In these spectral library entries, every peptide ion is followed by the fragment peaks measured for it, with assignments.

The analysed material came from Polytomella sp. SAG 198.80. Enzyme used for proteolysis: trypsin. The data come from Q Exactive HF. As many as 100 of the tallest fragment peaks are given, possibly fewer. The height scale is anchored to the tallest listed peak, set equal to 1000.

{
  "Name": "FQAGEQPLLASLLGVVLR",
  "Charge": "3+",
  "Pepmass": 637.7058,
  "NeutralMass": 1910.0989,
  "msms": [[1040.672, 1000, "y10"], [543.360, 872, "y5"], [927.595, 754, "y9"], [661.294, 625, "b6"], [656.440, 548, "y6"], [856.550, 501, "y8"], [997.421, 418], [871.414, 412, "b8"], [600.886, 229], [613.359, 206], [639.339, 192], [436.213, 155], [486.333, 151, "y4"], [120.081, 145, "imm. F"], [468.210, 130], [210.734, 115], [276.133, 94, "b2"], [401.215, 94], [175.119, 91, "y1"], [383.204, 87], [147.116, 85], [211.143, 82, "internal-PL"], [303.924, 76], [328.187, 70], [183.149, 66, "internal-PL-CO"], [263.103, 52], [143.118, 33], [201.122, 31, "internal-SL"], [129.102, 30], [157.133, 24], [136.076, 23], [157.954, 22]]
}
Reliability: secure, 99%

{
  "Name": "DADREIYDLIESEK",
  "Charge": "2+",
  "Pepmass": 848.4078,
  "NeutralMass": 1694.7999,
  "msms": [[978.413, 1000, "b8"], [1091.500, 795, "b9"], [1333.621, 352, "b11"], [1204.576, 344, "b10"], [645.321, 272], [1549.698, 252, "b13"], [1323.548, 225], [998.472, 198], [1305.613, 129], [1194.556, 119], [863.390, 115, "b7"], [839.391, 105, "parent-H2O++"], [790.889, 104, "y13++"], [363.187, 99, "y3"], [758.402, 96], [871.486, 84], [1176.571, 84], [1077.488, 80], [1071.587, 77], [627.304, 76], [1085.502, 75], [697.855, 75, "y11++"], [734.413, 71], [492.230, 69, "y4"], [619.339, 65], [1020.476, 58], [682.316, 49, "b6-H2O"], [700.327, 48, "b6"], [657.295, 47], [962.441, 46], [718.391, 46, "y6"], [949.437, 43], [933.457, 42], [906.435, 40], [474.218, 40, "y4-H2O"], [395.204, 37], [489.713, 36, "b8++"], [421.256, 35], [129.102, 35, "y1-H2O"], [748.389, 34], [744.373, 33], [833.402, 33], [738.333, 33], [605.308, 31, "y5"], [728.362, 30], [175.119, 30], [147.113, 28, "y1"], [258.144, 26, "y2-H2O"], [520.271, 25], [442.276, 25], [136.076, 24, "imm. Y"], [672.338, 23], [548.264, 23], [345.172, 22, "y3-H2O"], [433.239, 22], [429.196, 22], [653.334, 21], [546.253, 21, "b9++"], [392.216, 21], [637.433, 21], [542.240, 20], [499.209, 20], [411.261, 19], [607.286, 19], [596.290, 19], [635.297, 19], [244.093, 19], [578.739, 18], [285.155, 17], [183.149, 17], [536.292, 16], [240.135, 16], [583.261, 16], [458.191, 16, "b4"], [276.156, 16, "y2"], [486.254, 16], [510.235, 16], [130.086, 15, "y1-NH3"], [120.081, 15], [524.348, 14], [327.167, 14], [201.123, 14], [230.114, 14], [454.233, 14], [503.241, 14], [298.176, 14], [216.098, 14], [371.152, 13], [437.254, 13], [242.149, 13], [369.177, 13], [171.113, 13], [211.144, 12], [386.207, 12], [226.082, 11], [173.129, 10], [343.200, 10], [360.150, 10], [159.092, 10], [288.201, 10]]
}
Reliability: secure, 99%